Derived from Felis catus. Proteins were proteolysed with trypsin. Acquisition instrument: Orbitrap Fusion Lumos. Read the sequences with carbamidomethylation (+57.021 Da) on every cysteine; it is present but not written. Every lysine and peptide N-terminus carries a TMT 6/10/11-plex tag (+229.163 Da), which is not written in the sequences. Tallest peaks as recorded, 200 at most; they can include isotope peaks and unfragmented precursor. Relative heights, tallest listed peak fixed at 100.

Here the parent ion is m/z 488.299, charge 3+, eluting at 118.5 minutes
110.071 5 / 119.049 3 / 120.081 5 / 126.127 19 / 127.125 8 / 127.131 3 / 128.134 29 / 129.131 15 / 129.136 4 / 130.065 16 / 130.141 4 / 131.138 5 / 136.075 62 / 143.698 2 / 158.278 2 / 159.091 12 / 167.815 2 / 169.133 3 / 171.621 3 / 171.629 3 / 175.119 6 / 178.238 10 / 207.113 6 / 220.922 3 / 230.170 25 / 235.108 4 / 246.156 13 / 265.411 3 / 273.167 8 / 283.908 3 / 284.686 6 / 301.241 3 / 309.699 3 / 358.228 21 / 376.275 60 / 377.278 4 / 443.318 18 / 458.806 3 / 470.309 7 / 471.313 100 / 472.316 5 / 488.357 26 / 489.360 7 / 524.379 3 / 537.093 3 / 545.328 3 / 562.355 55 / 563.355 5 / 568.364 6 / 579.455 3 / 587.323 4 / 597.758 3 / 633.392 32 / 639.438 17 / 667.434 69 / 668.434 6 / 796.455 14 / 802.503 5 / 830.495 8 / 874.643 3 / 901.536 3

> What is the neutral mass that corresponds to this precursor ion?
Applying (m/z − 1.00728) × 3 yields 1461.875 Da.

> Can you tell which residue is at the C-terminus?
K (lysine).

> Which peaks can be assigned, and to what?
376.275  y1 +K
562.355  y2 +W
633.392  y3 +A
796.455  y4 +Y
358.228  b2 +AG
471.313  b3 +I
568.364  b4 +P
667.434  b5 +V
830.495  b6 +Y
901.536  b7 +A
545.328  y2-NH3
273.167  y2-NH3²⁺
443.318  a3
639.438  a5
802.503  a6
207.113  int. YA-CO
235.108  int. YA
136.075  imm(Y)
159.091  imm(W)
230.170  tag ion
126.127  reporter ion
127.125  reporter ion
127.131  reporter ion
128.134  reporter ion
129.131  reporter ion
129.136  reporter ion
130.141  reporter ion
131.138  reporter ion
377.278  y1 13C
472.316  b3 13C
563.355  y2 13C
668.434  b5 13C

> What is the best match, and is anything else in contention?
AGIPVYAWK
Certainty: 0.99

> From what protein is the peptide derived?
S-adenosyl-L-homocysteine hydrolase NAD binding domain-containing protein (AHCY, A0ABI7Z0G6), residues 103 to 111.

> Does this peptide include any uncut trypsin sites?
Missed cleavages: none.